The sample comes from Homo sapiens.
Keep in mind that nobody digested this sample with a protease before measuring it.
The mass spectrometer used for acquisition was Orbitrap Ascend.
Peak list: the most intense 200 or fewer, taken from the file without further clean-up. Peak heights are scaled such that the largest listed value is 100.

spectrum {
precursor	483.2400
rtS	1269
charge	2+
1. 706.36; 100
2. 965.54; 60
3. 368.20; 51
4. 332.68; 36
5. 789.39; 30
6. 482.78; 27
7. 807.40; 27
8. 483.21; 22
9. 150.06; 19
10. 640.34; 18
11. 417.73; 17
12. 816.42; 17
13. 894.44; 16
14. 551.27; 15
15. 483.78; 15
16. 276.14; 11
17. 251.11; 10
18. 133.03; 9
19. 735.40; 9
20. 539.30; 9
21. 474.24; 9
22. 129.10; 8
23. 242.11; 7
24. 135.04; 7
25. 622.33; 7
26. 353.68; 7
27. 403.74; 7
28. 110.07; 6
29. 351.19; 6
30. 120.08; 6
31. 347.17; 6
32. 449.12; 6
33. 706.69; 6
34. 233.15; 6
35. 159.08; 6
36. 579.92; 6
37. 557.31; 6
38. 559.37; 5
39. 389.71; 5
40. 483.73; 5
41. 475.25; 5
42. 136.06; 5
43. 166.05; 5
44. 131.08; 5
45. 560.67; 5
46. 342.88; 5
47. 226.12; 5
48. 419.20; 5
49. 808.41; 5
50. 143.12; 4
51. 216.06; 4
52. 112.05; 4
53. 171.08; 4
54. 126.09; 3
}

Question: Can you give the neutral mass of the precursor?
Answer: 964.465 Da = 2 × (m/z − 1.00728).

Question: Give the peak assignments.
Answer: 150.06 [y1+], 251.11 [y2+], 706.36 [y6+], 353.68 [y6++], 807.40 [y7+], 894.44 [y8+], 159.08 [b2+], 816.42 [b8+], 789.39 [y7-H2O+], 242.11 [b3-H2O+], 131.08 [a2+], 557.31 [int PRTTT], 808.41 [y7+ isotope]

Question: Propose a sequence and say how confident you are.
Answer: ASTPRTTTM
Match confidence: almost certain